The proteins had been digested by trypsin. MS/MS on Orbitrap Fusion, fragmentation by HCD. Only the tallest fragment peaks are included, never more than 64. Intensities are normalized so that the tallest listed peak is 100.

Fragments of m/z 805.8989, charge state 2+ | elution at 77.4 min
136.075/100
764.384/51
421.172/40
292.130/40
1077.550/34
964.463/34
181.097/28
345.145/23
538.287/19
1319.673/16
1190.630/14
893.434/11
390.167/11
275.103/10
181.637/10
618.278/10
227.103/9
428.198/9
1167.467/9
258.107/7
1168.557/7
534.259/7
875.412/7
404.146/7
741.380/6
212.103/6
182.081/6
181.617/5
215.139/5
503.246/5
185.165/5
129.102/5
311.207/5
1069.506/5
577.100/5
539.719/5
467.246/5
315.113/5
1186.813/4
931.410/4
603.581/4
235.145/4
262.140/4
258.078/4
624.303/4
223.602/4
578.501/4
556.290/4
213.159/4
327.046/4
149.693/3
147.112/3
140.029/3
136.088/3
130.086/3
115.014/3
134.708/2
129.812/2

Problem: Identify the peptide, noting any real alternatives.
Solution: {"YQEIIAEPEYLDK": "secure, 99%"}

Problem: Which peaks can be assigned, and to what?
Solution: 129.102 (y1-H2O), 130.086 (y1-NH3), 136.075 (Y immonium), 147.112 (y1), 227.103 (int. EP), 258.107 (int. QE), 262.140 (y2), 275.103 (b2-NH3), 292.130 (b2), 390.167 (int. PEY), 404.146 (b3-NH3), 421.172 (b3), 534.259 (b4), 538.287 (y4), 618.278 (int. PEYLD), 764.384 (y6), 875.412 (y7-H2O), 893.434 (y7), 964.463 (y8), 1077.550 (y9), 1190.630 (y10), 1319.673 (y11)

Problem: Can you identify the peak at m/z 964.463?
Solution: Identity of m/z 964.463: y8 - the last 8 residues (AEPEYLDK), charge 1+.

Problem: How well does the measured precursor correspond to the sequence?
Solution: m/z calculated: 805.9011. Resulting error: -2.7 ppm.